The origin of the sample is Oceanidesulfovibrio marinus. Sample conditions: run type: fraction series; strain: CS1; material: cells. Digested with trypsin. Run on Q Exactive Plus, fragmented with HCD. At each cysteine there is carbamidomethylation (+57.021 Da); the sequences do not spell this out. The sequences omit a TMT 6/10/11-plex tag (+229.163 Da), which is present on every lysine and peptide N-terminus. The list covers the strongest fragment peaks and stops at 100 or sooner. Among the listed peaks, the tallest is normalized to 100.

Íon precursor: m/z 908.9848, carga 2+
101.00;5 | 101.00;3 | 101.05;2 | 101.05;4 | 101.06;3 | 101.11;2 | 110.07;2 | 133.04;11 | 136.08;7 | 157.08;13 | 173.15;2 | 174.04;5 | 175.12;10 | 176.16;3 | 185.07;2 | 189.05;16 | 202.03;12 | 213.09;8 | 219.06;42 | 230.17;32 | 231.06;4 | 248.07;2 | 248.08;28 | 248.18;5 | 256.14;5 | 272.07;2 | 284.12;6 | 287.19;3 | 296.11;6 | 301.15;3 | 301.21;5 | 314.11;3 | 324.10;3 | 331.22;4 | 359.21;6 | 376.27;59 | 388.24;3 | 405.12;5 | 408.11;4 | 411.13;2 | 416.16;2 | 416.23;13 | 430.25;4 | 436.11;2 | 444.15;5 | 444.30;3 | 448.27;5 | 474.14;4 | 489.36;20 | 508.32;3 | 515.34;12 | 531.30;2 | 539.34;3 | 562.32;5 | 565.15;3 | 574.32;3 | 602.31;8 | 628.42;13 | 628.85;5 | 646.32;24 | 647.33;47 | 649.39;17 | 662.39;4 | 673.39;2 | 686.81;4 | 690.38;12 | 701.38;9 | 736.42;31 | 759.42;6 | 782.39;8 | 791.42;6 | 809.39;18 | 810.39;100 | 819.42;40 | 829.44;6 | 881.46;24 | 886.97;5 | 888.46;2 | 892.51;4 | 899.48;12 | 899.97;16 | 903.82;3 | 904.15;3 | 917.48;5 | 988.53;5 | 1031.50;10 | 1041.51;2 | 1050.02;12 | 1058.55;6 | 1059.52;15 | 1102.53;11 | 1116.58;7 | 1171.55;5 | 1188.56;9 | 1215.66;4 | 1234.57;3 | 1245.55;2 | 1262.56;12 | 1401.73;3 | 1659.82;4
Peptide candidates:
* GEWVQAGTPIATMAR (probable)
Modifications: only the fixed ones
Elemental formula: C77[13C]4H130N21[15N]O23S
Organism: Oceanidesulfovibrio marinus
Neutral mass: 1815.955 Da
Ions assigned: y1 175.12, tag ion 230.17, b1 287.19, a2 388.24, b2 416.23, a3 574.32, b3 602.31, a4 673.39, b4 701.38, y7 759.42, b5 829.44, y9-H2O 899.48, parent-H2O 2+ 899.97, y9 917.48, y10 988.53, b8-NH3 1041.51, b8 1058.55, y11 1116.58, y12 1215.66, y13 1401.73